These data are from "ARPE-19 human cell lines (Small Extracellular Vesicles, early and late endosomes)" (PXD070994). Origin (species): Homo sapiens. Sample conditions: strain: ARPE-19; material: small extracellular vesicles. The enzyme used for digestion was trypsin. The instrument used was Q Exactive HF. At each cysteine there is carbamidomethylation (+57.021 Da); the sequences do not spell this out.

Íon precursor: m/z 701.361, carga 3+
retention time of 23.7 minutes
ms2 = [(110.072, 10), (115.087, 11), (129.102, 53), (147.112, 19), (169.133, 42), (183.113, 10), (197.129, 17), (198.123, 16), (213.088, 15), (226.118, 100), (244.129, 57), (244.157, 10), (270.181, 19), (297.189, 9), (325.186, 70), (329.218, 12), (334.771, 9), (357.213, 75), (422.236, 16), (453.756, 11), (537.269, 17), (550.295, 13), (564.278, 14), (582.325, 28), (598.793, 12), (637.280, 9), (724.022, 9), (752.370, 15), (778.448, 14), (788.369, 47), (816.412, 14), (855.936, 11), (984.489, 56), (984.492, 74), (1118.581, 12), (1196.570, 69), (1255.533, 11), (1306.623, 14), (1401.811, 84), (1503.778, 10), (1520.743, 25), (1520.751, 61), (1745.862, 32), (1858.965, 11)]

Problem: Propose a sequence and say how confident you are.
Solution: DKLPQPVQPDPVSHCKEK
Match probability: 99%

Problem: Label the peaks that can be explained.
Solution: 147.112 y1 | 564.278 y4 | 788.369 y6 | 984.492 y8 | 1196.570 y10 | 598.793 y10++ | 1520.751 y13 | 1745.862 y15 | 1858.965 y16 | 244.129 b2 | 357.213 b3 | 582.325 b5 | 778.448 b7 | 453.756 b8++ | 1118.581 b10 | 129.102 y1-H2O | 1306.623 y11-H2O | 752.370 y13-NH3++ | 226.118 b2-H2O | 329.218 a3 | 169.133 internal PV-CO | 197.129 internal PV | 213.088 internal PD | 325.186 internal QPV | 422.236 internal PQPV | 537.269 internal PVQPD | 550.295 internal PQPVQ | 110.072 immonium H